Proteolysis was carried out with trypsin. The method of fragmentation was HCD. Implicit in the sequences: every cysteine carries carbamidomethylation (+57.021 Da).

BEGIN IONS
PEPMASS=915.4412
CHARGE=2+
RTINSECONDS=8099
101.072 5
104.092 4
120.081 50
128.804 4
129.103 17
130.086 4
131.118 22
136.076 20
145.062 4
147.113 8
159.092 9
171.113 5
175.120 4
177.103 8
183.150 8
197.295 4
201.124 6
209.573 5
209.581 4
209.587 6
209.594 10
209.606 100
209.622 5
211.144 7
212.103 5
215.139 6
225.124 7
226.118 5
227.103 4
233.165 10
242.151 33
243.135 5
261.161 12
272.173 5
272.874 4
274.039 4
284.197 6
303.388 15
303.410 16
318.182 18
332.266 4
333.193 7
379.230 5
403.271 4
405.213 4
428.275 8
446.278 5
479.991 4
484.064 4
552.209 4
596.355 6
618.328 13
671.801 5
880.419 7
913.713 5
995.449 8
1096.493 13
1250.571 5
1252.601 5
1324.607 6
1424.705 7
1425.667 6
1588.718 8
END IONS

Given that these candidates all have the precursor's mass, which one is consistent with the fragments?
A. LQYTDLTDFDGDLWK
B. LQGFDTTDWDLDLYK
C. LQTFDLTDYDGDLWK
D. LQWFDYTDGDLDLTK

A: LQYTDLTDFDGDLWK. Ion matches (b and y): 12 for A, 3 for B, 6 for C and 3 for D.

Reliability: 0.99
Fragment annotation: imm(Q) at 101.072; imm(F) at 120.081; y1-H2O at 129.103; y1-NH3 at 130.086; imm(Y) at 136.076; y1 at 147.113; imm(W) at 159.092; b2-NH3 at 225.124; b2 at 242.151; y2 at 333.193; b3 at 405.213; y3 at 446.278; y5 at 618.328; y7 at 880.419; y8 at 995.449; y9 at 1096.493; y11 at 1324.607; y12 at 1425.667; y13 at 1588.718